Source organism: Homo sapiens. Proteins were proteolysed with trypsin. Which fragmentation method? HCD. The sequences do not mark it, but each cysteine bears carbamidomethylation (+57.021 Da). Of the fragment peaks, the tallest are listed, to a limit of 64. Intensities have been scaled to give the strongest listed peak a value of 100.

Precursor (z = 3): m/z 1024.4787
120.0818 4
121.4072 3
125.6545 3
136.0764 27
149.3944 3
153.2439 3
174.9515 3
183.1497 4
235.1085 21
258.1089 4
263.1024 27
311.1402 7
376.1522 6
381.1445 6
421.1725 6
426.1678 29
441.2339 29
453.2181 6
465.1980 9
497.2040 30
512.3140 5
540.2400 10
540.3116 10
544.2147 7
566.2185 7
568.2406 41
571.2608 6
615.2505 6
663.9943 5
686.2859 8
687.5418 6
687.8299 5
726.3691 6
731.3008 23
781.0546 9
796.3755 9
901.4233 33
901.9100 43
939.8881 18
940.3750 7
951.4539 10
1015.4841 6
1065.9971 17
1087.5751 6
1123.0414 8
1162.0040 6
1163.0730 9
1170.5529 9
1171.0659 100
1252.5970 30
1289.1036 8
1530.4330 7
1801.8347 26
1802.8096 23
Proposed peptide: DFYAAYPLTEVPN[Deamidated]GSNEDRGEVLEQEK (fair); DFYAAYPLTEVPNGSN[Deamidated]EDRGEVLEQEK (speculative)
Taxon: Homo sapiens
Precursor neutral mass: 3070.414 Da
Peak identities (first sequence):
mz,ion
120.0818,immonium F
136.0764,immonium Y
235.1085,a2+
258.1089,int EQ
263.1024,b2+
311.1402,int FY
426.1678,b3+
441.2339,int PLTE
453.2181,int FYAA
497.2040,b4+
568.2406,b5+
731.3008,b6+
901.4233,y16++
1015.4841,y18++
1065.9971,y19++
1087.5751,y9+
1171.0659,y21++
1252.5970,y22++
1801.8347,y16+